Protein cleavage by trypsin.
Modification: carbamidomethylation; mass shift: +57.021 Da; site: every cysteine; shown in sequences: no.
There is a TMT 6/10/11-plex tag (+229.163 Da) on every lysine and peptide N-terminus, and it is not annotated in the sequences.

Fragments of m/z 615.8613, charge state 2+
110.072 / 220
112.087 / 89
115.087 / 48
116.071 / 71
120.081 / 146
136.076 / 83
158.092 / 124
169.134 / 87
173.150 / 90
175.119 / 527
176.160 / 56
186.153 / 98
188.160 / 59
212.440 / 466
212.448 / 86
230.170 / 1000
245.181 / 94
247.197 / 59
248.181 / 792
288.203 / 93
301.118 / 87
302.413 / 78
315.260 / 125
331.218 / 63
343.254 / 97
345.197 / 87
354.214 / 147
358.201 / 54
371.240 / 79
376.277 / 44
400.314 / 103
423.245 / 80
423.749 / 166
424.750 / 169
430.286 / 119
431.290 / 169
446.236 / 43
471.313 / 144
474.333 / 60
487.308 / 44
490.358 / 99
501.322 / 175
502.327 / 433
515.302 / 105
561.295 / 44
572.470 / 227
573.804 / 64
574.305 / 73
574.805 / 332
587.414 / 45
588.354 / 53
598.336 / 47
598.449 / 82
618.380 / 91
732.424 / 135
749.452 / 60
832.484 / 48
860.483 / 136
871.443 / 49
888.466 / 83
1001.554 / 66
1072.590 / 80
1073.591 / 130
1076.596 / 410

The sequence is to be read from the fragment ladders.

Precursor m/z 615.8613, charge 2+, neutral mass 1229.708 Da.

y ions in order from the C-terminus, measured from water plus a proton (19.018):
y1 175.119: +156.101 = R
y3 371.240: +196.121 = a gap that fits P + V (order open)
y(n) 888.466: +517.226 = a gap (residues unknown)
From the final y ion to the full peptide (MH+): 342.25 = L/I with the terminal +229.16

The b series goes from the N-terminus, and its starting value is a proton (1.007):
b1 343.254: +342.247 = L/I with the terminal +229.16
b2 471.313: +128.059 = Q
b3 618.380: +147.067 = F
b4 732.424: +114.044 = N
b5 860.483: +128.059 = Q
The gap from the last b ion to the whole peptide (MH+, less water) is 352.22, which corresponds to a gap (residues unknown)

These steps get as far as LQFNQ[196.121 Da]R, leaving the gaps open. Mass does not tell L from I, so L stands for either.

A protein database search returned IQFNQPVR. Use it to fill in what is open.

196.121 Da is PV, whose residues add up to 196.121.
The peptide's calculated mass is 1229.708 Da.

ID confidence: very high
Explained peaks: y1 = 175.119 | y3 = 371.240 | y7 = 888.466 | b1 = 343.254 | b2 = 471.313 | b3 = 618.380 | b4 = 732.424 | b5 = 860.483 | y1-NH3 = 158.092 | y3-NH3 = 354.214 | y7-NH3 = 871.443 | a1 = 315.260 | a5 = 832.484 | Imm-R-NH3 = 112.087 | Imm-F = 120.081 | cleaved tag = 230.170